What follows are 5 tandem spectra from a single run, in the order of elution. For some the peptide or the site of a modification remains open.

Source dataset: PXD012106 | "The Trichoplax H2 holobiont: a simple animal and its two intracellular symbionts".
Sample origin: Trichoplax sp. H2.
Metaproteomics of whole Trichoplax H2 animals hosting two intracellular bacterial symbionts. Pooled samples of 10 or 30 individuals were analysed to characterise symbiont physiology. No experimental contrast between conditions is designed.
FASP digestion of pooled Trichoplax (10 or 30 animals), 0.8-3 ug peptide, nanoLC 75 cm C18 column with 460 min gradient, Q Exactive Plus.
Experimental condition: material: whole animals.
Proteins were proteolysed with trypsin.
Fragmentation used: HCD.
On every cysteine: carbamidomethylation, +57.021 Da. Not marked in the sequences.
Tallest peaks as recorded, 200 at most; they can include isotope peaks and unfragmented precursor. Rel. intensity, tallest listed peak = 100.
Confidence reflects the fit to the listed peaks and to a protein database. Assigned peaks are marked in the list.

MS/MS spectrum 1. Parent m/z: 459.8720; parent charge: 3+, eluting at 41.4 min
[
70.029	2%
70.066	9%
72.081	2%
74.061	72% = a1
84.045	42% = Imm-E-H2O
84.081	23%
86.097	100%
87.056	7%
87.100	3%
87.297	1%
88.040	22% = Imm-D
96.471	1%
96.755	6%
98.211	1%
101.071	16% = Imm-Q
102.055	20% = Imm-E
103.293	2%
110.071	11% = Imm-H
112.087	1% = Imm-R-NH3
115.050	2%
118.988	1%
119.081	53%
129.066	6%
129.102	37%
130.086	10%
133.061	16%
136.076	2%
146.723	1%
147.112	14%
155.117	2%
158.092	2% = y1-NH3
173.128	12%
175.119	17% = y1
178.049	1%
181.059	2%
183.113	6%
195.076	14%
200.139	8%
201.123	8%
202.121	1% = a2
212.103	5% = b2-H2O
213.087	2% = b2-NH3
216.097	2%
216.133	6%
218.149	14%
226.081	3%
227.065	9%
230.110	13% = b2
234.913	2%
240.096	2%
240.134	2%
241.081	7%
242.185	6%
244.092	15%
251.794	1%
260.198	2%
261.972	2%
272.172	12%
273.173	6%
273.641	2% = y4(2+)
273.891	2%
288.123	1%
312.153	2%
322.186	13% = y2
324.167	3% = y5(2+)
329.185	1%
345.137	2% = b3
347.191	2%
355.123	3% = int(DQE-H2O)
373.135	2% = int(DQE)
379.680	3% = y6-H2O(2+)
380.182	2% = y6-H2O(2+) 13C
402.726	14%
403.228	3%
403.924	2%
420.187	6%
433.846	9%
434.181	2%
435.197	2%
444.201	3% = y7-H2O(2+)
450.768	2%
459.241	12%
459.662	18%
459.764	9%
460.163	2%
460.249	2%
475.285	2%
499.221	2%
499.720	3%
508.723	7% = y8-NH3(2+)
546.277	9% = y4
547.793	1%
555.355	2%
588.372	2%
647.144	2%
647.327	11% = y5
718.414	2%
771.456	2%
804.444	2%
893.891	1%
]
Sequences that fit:
1. TQDQEETSHFR, probability 99%
Error: -1.1 ppm

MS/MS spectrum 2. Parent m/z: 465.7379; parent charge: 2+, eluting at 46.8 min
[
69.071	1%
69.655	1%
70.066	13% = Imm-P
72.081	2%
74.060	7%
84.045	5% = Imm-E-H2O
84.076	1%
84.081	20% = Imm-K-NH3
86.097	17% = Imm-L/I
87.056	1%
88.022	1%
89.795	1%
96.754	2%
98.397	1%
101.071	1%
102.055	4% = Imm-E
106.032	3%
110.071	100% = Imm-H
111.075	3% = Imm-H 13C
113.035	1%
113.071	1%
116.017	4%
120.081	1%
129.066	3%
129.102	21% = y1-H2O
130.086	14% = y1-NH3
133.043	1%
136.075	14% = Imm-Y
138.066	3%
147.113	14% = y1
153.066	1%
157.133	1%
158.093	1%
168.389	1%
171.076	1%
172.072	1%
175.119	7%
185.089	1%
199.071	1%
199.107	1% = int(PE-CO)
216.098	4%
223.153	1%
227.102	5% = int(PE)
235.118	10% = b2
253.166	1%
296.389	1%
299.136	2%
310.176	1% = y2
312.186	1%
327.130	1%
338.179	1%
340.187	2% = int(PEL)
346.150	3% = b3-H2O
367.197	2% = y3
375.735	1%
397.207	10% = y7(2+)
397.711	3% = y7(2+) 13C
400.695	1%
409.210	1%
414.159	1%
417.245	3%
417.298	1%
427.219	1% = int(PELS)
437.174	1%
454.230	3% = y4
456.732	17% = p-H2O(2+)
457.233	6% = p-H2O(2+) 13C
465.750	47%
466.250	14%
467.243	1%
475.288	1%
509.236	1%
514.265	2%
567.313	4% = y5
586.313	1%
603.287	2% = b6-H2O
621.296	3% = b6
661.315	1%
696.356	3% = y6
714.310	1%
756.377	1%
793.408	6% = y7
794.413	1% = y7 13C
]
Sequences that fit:
1. HPELSGYK, probability 99%
Error: +0.6 ppm

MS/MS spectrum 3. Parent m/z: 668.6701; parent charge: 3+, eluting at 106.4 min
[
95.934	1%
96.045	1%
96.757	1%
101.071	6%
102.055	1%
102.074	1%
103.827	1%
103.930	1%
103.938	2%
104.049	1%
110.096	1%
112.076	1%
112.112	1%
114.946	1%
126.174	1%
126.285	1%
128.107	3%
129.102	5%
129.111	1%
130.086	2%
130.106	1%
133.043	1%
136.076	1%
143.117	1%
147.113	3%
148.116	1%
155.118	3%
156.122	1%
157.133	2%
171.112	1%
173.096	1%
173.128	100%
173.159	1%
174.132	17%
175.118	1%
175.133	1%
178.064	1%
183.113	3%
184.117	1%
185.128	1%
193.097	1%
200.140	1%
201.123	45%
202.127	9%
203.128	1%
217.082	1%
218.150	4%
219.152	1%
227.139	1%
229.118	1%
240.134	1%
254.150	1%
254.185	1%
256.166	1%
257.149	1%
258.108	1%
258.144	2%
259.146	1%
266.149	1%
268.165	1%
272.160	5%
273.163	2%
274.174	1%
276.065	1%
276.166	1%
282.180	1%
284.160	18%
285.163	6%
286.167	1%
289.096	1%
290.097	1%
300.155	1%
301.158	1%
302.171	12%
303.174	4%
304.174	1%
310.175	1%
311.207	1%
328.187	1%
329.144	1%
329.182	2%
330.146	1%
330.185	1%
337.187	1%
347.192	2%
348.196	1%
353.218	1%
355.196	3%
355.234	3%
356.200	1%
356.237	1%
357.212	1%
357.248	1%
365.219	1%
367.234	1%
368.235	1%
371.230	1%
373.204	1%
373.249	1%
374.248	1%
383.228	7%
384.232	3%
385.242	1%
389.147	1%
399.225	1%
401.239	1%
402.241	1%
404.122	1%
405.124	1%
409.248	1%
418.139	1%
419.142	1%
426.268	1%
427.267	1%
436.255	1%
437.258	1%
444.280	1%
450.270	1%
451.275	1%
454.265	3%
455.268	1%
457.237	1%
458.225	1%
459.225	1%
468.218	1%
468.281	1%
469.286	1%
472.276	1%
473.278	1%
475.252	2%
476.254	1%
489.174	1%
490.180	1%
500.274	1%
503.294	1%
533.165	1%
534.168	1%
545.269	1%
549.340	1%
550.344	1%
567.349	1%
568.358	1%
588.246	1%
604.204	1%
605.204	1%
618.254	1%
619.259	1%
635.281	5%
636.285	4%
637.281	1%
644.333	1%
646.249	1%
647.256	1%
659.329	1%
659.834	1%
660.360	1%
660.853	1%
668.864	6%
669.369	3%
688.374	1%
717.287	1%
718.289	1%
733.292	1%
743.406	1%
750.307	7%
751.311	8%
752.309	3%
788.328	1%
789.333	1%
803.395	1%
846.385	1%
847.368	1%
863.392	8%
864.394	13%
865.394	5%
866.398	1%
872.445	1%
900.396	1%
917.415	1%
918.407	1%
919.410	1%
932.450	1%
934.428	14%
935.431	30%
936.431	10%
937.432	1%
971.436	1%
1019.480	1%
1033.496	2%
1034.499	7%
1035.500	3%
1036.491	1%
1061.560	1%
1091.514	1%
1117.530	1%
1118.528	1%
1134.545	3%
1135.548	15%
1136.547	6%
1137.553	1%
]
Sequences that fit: unknown

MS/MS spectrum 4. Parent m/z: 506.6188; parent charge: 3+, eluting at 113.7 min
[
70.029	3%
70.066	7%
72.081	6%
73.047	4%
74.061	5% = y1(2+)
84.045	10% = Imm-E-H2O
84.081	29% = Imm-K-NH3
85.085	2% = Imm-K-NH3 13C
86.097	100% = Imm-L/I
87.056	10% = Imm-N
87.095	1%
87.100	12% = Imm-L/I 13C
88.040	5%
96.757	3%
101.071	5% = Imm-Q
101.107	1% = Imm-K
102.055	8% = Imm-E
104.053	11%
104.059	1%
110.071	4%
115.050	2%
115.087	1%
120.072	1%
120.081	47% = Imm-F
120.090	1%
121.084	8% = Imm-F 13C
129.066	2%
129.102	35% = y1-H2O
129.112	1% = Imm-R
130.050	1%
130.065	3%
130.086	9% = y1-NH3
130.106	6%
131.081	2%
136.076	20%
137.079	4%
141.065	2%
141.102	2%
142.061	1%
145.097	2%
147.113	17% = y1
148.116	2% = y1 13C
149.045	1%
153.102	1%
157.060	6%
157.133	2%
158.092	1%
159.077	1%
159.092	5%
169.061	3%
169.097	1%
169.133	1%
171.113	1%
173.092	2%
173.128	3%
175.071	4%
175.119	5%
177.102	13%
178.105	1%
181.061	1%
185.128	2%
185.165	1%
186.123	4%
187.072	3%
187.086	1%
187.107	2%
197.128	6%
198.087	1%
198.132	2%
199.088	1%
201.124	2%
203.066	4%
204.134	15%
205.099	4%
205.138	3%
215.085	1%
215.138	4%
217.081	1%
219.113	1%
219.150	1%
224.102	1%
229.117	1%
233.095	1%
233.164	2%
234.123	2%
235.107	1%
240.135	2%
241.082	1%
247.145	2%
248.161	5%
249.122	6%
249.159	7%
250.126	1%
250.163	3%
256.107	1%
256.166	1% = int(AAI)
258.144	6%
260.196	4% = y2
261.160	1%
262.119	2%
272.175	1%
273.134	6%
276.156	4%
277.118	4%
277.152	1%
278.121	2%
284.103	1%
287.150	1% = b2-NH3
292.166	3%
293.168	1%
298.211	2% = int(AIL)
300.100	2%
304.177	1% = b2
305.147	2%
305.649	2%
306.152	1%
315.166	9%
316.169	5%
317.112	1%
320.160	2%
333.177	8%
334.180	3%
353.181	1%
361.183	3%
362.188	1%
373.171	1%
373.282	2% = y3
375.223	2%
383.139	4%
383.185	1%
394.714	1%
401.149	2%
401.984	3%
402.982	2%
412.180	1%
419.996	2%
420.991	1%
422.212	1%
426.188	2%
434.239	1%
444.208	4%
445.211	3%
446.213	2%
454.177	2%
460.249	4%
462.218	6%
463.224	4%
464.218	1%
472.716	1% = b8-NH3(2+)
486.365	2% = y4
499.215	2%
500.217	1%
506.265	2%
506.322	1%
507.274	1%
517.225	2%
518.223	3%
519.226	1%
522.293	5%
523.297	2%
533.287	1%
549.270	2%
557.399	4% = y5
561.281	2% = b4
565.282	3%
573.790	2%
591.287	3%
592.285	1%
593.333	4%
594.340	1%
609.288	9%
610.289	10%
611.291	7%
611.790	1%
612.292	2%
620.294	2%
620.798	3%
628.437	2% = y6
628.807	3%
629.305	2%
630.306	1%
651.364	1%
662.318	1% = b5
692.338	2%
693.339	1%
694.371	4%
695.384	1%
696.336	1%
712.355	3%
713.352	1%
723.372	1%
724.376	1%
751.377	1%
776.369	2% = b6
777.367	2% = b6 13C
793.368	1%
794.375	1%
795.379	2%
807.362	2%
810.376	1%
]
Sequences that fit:
1. FRQETNNAAILLK, probability 99%
Error: -1.1 ppm
Probably mixed in: LYKEDGSLFEEGK/3 at m/z 505.58, with y2 204.134, b2 277.152, y3 333.177, y4 462.218, y5 609.288, b7 793.368

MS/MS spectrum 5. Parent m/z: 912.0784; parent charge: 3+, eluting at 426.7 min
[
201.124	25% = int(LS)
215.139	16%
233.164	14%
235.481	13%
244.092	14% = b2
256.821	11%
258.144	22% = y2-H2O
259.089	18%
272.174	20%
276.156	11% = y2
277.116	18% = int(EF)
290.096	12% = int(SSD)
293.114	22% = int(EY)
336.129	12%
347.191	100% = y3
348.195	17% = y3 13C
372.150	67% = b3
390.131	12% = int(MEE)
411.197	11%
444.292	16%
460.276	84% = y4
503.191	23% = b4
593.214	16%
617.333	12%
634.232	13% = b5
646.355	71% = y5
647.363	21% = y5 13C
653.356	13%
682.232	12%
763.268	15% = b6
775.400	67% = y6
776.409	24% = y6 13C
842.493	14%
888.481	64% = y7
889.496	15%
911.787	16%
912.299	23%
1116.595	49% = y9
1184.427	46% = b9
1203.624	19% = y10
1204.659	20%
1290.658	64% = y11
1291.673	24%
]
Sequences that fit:
1. NEQMMEEYEFLSSDLLEWIAEK, probability 99%
Error: -2.1 ppm